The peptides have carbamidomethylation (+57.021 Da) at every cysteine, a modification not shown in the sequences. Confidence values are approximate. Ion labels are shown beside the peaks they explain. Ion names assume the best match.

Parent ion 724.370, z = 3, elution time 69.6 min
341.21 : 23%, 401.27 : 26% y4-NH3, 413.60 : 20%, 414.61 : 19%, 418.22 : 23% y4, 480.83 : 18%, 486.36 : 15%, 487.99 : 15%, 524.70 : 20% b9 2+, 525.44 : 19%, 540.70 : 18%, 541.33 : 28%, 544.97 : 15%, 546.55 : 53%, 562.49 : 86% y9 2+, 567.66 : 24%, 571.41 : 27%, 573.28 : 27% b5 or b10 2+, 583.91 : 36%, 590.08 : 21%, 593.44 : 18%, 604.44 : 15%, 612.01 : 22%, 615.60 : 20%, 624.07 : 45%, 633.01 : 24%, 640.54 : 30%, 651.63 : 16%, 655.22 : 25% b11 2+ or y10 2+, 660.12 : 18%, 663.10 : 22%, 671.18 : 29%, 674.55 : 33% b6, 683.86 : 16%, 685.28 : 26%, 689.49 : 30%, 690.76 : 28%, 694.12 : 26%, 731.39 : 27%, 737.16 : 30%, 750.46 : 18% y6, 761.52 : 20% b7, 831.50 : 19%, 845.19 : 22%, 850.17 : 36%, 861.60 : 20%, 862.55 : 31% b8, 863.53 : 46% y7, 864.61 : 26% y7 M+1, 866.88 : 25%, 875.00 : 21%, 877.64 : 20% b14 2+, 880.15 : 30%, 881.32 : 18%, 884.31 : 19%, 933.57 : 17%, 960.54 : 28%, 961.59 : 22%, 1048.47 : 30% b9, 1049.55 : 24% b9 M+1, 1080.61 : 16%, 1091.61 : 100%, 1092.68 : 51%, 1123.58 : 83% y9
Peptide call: RPGVYTSTWPYLNW(diox)IASK
Estimated confidence: 0.50
Other contenders: RPGVYTSTW(diox)PYLNWIASK, 0.25
Positional isomers that this scan does not fully resolve.

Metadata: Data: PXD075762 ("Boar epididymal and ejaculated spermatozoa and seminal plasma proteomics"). Source organism: Sus scrofa domesticus. Conditions of this sample: strain: Pietrain; material: epididymal spermatozoa; health: mature fertile; fraction: gel band 14; extract: SDS extraction, SDS-PAGE in-gel tryptic digest. Protein cleavage by trypsin. Instrument = LTQ Orbitrap Velos; fragmentation = CID. Fragment tolerance: 0.5 m/z.